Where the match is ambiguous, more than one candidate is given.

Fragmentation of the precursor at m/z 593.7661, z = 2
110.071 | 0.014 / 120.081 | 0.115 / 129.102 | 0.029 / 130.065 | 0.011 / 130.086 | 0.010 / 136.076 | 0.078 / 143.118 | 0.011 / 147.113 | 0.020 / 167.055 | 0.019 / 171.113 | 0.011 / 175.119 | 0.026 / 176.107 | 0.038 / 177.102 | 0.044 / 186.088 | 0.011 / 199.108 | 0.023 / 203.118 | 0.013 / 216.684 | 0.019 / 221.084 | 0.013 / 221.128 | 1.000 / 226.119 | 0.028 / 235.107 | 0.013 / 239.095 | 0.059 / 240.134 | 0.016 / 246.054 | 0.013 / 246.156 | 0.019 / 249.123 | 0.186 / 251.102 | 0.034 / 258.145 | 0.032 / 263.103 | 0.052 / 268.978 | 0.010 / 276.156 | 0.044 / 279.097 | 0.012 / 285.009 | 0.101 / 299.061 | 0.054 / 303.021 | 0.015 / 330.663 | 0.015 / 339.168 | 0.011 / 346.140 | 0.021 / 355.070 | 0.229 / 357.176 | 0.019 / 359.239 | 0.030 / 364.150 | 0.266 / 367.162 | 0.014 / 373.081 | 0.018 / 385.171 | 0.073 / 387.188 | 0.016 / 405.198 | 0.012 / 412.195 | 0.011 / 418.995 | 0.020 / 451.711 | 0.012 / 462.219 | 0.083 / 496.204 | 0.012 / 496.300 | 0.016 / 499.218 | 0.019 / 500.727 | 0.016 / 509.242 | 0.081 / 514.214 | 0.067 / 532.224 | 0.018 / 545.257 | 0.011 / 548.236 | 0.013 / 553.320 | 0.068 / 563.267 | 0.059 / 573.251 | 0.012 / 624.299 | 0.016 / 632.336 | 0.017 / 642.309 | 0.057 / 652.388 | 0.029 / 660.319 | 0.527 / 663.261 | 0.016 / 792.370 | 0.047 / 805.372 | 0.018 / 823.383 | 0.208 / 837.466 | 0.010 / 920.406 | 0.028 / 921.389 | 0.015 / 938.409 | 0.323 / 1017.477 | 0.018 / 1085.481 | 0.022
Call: TFDYPTGEEK
Confidence in the match: confident, 99%
Formula: C53H75N11O20; Mass error: -1.1 ppm; Source protein: Phosphatidylinositol transfer protein SEC14 and related proteins (A0A0F7SIF2); Protein positions: 97-106; Taxon: Phaffia rhodozyma; Observed mass: 1185.518 Da; Order not shown by the fragments: none
Ion assignments:
120.081	imm(F)
129.102	y_1-H2O
130.086	y_1-NH3
136.076	imm(Y)
147.113	y_1
171.113	int PT-CO
199.108	int PT
221.128	a_2
235.107	int FD-CO
249.123	b_2
251.102	int DY-CO
258.145	y_2-H2O
263.103	int FD
276.156	y_2
279.097	int DY
330.663	y_6++
346.140	b_3-H2O
364.150	b_3
385.171	int PTGE
387.188	y_3-H2O
405.198	y_3
412.195	y_7++
462.219	y_4
514.214	int PTGEE
545.257	y_5-H2O
563.267	y_5
642.309	y_6-H2O
660.319	y_6
805.372	y_7-H2O
823.383	y_7
920.406	y_8-H2O
921.389	y_8-NH3
938.409	y_8
1085.481	y_9

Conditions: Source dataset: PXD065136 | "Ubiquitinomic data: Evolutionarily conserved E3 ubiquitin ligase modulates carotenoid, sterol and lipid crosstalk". The biological material was derived from Phaffia rhodozyma. The sample: strain: CBS 6938; material: cells; time: 12 h culture; extract: K-ε-GG ubiquitin remnant peptide enrichment. enzyme=trypsin. The instrument in this experiment was Q Exactive HF-X; ions were fragmented by HCD.